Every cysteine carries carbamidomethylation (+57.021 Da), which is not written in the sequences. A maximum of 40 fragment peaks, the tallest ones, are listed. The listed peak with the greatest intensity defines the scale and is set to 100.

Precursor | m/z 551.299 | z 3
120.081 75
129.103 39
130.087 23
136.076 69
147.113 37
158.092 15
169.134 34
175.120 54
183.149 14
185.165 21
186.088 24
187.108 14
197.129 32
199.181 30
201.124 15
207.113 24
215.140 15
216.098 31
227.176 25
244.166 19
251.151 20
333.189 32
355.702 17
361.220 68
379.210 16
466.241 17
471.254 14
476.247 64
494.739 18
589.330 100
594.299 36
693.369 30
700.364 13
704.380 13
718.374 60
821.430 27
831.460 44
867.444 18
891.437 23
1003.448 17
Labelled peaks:
175.120 → y1
361.220 → y3
476.247 → y4
589.330 → y5
718.374 → y6
831.460 → y7
216.098 → b2
466.241 → b4
594.299 → b5
693.369 → b6
821.430 → b7
158.092 → y1-NH3
700.364 → y6-H2O
471.254 → y8-H2O(2+)
187.108 → internal SV
251.151 → internal LH
379.210 → internal QLH
Match: SQLHQVQLELDSVR (0.99)
Modified residues: none
Molecular formula: C70H118N22O24
Theoretical neutral mass: 1650.8689 Da
Bonds covered: 10 of 13
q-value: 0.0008
Species: Caenorhabditis elegans
Termini: one end was not made by the enzyme

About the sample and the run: Species listed for the study: Caenorhabditis elegans and Homo sapiens. The protease used was trypsin. How were the spectra acquired? On Q Exactive HF, using HCD.